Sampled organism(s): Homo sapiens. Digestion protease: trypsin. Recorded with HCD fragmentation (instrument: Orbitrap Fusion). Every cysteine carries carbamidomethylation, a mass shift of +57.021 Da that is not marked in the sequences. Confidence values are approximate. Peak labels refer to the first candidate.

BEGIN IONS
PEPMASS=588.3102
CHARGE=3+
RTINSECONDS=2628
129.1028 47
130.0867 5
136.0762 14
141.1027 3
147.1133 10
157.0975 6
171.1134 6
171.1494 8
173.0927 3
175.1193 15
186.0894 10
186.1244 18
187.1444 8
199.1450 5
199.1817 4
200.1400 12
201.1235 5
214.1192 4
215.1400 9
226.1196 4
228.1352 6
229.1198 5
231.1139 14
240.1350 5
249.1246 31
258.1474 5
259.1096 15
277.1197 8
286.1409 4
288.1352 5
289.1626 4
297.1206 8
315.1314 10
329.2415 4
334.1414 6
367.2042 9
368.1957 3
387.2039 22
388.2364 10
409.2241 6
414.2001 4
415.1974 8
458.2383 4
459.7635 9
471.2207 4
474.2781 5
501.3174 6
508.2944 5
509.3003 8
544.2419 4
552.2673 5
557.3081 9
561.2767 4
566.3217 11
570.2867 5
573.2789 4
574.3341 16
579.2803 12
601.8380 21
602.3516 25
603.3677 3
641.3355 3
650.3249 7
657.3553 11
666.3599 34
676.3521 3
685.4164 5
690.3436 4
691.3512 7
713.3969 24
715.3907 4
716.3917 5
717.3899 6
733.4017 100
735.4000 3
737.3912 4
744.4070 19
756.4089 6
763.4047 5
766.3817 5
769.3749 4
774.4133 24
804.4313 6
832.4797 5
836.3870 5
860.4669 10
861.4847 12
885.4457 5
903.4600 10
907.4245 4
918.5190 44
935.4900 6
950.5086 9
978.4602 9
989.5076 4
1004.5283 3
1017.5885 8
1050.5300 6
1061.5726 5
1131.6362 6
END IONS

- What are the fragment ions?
  175.1193 (y1) | 289.1626 (y2) | 388.2364 (y3) | 458.2383 (b4) | 501.3174 (y4) | 557.3081 (b5) | 713.3969 (b6) | 717.3899 (y6) | 756.4089 (y7-18) | 774.4133 (y7) | 860.4669 (b7) | 885.4457 (y8-18) | 903.4600 (y8) | 989.5076 (b8) | 1050.5300 (y9)

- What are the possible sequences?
  TRAEVK(+27.99)FEGDTLVNR [high, 90%]

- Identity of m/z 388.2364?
  m/z 388.2364 = y3; the last 3 residues (VNR), charge 1+.